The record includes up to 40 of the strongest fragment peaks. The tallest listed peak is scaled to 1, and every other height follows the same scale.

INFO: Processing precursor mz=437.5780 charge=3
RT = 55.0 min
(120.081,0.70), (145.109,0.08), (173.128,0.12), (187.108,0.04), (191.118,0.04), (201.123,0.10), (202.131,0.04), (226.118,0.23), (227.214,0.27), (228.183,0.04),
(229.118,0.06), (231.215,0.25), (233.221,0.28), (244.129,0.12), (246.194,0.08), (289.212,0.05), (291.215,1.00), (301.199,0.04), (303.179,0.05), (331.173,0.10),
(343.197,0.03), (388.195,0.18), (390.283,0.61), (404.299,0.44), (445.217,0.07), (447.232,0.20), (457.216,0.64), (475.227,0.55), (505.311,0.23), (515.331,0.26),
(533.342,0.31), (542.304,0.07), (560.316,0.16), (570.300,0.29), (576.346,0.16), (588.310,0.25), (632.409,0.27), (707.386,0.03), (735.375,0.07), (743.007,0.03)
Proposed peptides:
1. (+144.10)-GEGSLFADVK(+144.10) - 99%
Mods: an iTRAQ 4-plex tag on the N-terminus and an iTRAQ 4-plex tag on K10
Chemical formula: C53[13C]6H95N13[15N]2O18
Calculated mass: 1309.7122 Da
Precursor mass error: +0.0 ppm
Intensity explained: 65%
Bonds covered: 9 of 9
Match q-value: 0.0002
Precursor neutral mass: 1309.712 Da
Stretches of unproven order: none
Ion assignments:
(120.081,0.70) (immonium F), (145.109,0.08) (intact tag), (173.128,0.12) (SL-CO internal), (187.108,0.04) (unassigned), (191.118,0.04) (unassigned), (201.123,0.10) (SL internal), (202.131,0.04) (b1), (226.118,0.23) (unassigned), (227.214,0.27) (unassigned), (228.183,0.04) (unassigned),
(229.118,0.06) (unassigned), (231.215,0.25) (unassigned), (233.221,0.28) (unassigned), (244.129,0.12) (unassigned), (246.194,0.08) (unassigned), (289.212,0.05) (unassigned), (291.215,1.00) (y1), (301.199,0.04) (unassigned), (303.179,0.05) (a2), (331.173,0.10) (b2),
(343.197,0.03) (unassigned), (388.195,0.18) (b3), (390.283,0.61) (y2), (404.299,0.44) (unassigned), (445.217,0.07) (unassigned), (447.232,0.20) (a4), (457.216,0.64) (b4-H2O), (475.227,0.55) (b4), (505.311,0.23) (y3), (515.331,0.26) (unassigned),
(533.342,0.31) (unassigned), (542.304,0.07) (unassigned), (560.316,0.16) (a5), (570.300,0.29) (b5-H2O), (576.346,0.16) (y4), (588.310,0.25) (b5), (632.409,0.27) (unassigned), (707.386,0.03) (a6), (735.375,0.07) (b6), (743.007,0.03) (unassigned)

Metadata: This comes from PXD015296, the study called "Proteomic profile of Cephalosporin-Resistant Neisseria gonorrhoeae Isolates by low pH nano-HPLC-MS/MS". Sample organism: Neisseria gonorrhoeae. Conditions of this sample: material: cells; medium: GC agar; time: 20 h growth; extract: whole-cell lysate, tryptic peptides; itraq channels: reference strain ATCC 49226 (114) and three cephalosporin-resistant clinical isolates (115, 116, 117). Digest: trypsin. Spectra from Q Exactive.